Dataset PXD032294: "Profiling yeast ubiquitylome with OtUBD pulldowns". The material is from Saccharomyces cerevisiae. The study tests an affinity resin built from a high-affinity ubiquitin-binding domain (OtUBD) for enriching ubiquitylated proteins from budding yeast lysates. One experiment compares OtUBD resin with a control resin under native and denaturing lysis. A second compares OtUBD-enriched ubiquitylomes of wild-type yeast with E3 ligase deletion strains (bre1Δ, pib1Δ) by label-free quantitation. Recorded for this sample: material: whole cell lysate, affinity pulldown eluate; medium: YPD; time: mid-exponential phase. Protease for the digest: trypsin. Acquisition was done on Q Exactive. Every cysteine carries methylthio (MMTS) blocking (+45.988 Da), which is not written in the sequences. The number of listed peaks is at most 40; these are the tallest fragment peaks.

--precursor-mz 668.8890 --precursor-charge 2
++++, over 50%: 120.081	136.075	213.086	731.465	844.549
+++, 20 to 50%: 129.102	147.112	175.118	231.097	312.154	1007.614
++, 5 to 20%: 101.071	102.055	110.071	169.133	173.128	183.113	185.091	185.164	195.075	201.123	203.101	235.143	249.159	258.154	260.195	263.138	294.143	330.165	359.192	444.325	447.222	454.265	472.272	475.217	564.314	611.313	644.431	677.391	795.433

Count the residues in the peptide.
Its length is 12 residues.

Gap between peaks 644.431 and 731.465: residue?
The gap comes to 87.034. The residue that fits is serine (S), residue mass 87.032.

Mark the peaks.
{"a1": 102.055, "y1-H2O": 129.102, "immonium Y": 136.075, "y1": 147.112, "TV-CO internal": 173.128, "TV-H2O internal": 183.113, "TV internal": 201.123, "a2": 203.101, "b2-H2O": 213.086, "b2": 231.097, "VY-CO internal": 235.143, "y2": 260.195, "VY internal": 263.138, "b3-H2O": 312.154, "b3": 330.165, "SSIA internal": 359.192, "b4-H2O": 475.217, "y6": 644.431, "y7": 731.465, "y8": 844.549, "y9": 1007.614}

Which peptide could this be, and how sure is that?
ETVYISSIALLK (0.99)